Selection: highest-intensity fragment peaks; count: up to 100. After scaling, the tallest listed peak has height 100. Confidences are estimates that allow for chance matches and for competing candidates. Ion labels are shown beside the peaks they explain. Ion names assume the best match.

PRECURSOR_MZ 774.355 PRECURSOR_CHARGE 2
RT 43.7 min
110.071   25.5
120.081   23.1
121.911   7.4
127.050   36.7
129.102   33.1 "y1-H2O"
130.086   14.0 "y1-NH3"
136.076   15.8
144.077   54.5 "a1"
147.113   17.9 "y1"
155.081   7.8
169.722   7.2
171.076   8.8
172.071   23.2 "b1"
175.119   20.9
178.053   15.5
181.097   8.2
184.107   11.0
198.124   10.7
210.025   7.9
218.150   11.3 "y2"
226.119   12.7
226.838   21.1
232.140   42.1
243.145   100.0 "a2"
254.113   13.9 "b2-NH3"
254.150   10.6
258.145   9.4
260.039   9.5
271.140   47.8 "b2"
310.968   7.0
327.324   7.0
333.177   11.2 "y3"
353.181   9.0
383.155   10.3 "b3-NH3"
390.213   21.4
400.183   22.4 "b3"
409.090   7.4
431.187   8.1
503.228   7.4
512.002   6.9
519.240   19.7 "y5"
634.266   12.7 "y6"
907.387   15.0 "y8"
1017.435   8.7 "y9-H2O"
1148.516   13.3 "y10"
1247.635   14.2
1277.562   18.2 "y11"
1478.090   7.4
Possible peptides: {"(+57.02)-NVELQC(+57.02)LDADDAK": "moderate"}
Observed mass: 1546.695 Da

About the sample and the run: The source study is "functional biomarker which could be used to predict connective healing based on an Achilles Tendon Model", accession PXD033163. Sample from Homo sapiens. Experimental condition: material: Achilles tendon biopsy; clinical group: acute Achilles tendon rupture; method: C18 nanoLC, Q Exactive HF, data-dependent HCD. Proteins were proteolysed with trypsin. Peptides were fragmented with HCD.